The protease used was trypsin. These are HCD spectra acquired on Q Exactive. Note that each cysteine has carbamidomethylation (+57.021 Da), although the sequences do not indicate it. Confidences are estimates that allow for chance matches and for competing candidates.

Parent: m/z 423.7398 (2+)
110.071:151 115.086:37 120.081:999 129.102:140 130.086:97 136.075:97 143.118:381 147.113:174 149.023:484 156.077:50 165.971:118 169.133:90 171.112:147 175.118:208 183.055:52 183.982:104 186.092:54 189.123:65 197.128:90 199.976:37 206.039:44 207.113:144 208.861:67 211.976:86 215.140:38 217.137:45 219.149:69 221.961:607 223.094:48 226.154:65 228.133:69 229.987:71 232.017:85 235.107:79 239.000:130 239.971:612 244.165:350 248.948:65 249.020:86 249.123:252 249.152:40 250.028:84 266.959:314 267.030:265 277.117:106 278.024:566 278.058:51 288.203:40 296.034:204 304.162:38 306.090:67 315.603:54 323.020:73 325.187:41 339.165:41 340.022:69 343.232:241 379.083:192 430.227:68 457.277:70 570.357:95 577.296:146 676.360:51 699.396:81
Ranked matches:
1) FEINPVK (very likely)
2) FEINVPK (long shot)
Modifications: none
Molecular formula: C40H63N9O11
Matched intensity: 24%
Bonds covered: 5 of 6
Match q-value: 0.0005
Precursor neutral mass: 845.465 Da
Residues the ladder does not order: P5-V6
Fragment annotation, taking the likeliest candidate:
imm(F): 120.081
y1-H2O+: 129.102
y1-NH3+: 130.086
y1+: 147.113
a2+: 249.123
b2+: 277.117
int. INP: 325.187
y3+: 343.232
y4+: 457.277
y5+: 570.357
y6+: 699.396